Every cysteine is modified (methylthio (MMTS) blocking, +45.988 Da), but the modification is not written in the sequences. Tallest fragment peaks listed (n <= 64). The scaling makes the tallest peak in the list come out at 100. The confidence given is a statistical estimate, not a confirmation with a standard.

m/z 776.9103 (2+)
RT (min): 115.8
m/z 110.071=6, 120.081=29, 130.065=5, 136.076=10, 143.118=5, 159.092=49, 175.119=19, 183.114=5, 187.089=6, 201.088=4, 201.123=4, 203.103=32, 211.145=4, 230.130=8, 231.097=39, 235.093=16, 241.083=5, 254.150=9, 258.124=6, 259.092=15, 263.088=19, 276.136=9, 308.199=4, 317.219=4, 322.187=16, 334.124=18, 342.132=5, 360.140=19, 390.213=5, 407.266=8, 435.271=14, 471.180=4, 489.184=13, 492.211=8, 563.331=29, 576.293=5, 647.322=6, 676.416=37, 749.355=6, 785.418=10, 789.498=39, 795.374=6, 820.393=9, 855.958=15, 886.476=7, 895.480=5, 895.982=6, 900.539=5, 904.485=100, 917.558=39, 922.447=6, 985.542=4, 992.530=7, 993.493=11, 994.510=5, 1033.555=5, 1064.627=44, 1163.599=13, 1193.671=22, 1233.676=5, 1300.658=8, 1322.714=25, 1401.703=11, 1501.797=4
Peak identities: 120.081 [imm(F)] | 175.119 [y1] | 203.103 [a2] | 231.097 [b2] | 241.083 [internal-EE-H2O] | 259.092 [internal-EE] | 276.136 [internal-FQ] | 322.187 [y2] | 342.132 [b3-H2O] | 360.140 [b3] | 435.271 [y3] | 489.184 [b4] | 563.331 [y4] | 676.416 [y5] | 789.498 [y6] | 900.539 [y7-NH3] | 917.558 [y7] | 1064.627 [y8] | 1193.671 [y9] | 1322.714 [y10]
First choice: TEEEFQLLQIFR (prob. 99%)
Elemental formula: C71H109N17O22; Mass error: +8.2 ppm; Explained intensity: 50%; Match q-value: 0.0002; Organism: Rattus norvegicus

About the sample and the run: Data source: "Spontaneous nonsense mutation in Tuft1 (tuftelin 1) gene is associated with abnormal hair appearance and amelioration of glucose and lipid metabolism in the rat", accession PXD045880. Sample species: Rattus norvegicus. Sample details: strain: BXH6 recombinant inbred; material: liver; genotype: Tuft1 nonsense mutant. Cleavage enzyme: trypsin. Peptides were fragmented with HCD and the spectra were recorded on Orbitrap Exploris 480.